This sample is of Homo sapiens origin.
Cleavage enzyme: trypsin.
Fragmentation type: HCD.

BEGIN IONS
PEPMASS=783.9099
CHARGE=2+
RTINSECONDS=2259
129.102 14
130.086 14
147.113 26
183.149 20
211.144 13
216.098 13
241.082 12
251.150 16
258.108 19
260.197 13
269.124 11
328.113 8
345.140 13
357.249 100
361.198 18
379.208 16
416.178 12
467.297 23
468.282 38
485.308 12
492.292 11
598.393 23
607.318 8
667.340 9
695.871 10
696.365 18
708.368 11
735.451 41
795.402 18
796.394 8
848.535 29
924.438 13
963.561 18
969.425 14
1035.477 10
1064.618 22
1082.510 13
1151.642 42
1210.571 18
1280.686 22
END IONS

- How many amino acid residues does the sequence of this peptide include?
  A total of 14 residues.

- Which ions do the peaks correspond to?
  {"y1-H2O+": 129.102, "y1-NH3+": 130.086, "y1+": 147.113, "internal PL-CO": 183.149, "internal PL": 211.144, "internal SQ": 216.098, "internal IH": 251.150, "internal QE": 258.108, "y2+": 260.197, "b3-H2O+": 269.124, "internal SQE": 345.140, "y3+": 357.249, "internal HLQ": 379.208, "b4+": 416.178, "y4-H2O+": 467.297, "y4-NH3+": 468.282, "y4+": 485.308, "internal IHLQ": 492.292, "y5+": 598.393, "y12-H2O++": 695.871, "y12-NH3++": 696.365, "y6+": 735.451, "y7+": 848.535, "y8+": 963.561, "b9+": 969.425, "y9+": 1064.618, "b10+": 1082.510, "y10+": 1151.642, "b11+": 1210.571, "y11+": 1280.686}

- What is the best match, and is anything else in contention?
  ASQESTDIHLQPLK (firm)

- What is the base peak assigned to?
  m/z 357.249 is y3+: the last 3 residues (PLK), charge 1+.

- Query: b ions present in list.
  b4, b9, b10 and b11.

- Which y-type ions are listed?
  y1, y2, y3, y4, y5, y6, y7, y8, y9, y10 and y11.

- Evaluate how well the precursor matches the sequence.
  The error is +0.2 ppm, given a calculated m/z of 783.9097.